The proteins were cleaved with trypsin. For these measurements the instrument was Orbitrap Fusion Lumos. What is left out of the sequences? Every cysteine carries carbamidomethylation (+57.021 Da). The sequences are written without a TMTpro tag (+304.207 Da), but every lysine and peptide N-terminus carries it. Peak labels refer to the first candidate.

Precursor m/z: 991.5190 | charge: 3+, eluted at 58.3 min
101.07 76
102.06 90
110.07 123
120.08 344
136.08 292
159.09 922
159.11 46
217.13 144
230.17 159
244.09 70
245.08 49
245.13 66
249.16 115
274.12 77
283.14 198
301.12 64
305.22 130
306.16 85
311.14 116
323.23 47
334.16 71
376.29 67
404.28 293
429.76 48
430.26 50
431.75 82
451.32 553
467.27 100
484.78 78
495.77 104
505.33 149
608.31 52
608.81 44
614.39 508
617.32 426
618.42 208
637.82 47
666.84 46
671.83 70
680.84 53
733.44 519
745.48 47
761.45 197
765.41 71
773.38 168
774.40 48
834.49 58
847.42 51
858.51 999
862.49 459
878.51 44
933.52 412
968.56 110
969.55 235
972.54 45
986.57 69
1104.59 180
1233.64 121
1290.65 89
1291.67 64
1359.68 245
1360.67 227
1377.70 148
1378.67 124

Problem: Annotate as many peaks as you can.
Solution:
ion	m/z
y1+	451.32
y2+	614.39
y3+	761.45
y4+	858.51
y4++	429.76
y5+	986.57
b1+	404.28
b2+	505.33
b3+	618.42
b4+	733.44
b5+	862.49
b6+	933.52
b8+	1104.59
b9+	1233.64
b10+	1290.65
b11+	1377.70
y5-NH3+	969.55
b7-H2O+	972.54
b11-H2O+	1359.68
b11-NH3+	1360.67
a1+	376.29
a5+	834.49
internal PF-CO	217.13
internal NE	244.09
internal DE	245.08
internal PF	245.13
internal SW	274.12
internal FY-CO	283.14
internal GNE	301.12
internal WF-CO	306.16
internal FY	311.14
internal WF	334.16
imm Q	101.07
imm E	102.06
imm F	120.08
imm Y	136.08
imm W	159.09
tag ion	305.22

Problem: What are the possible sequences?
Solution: VTLDEAGNEGSWFYIQPFYK, 0.99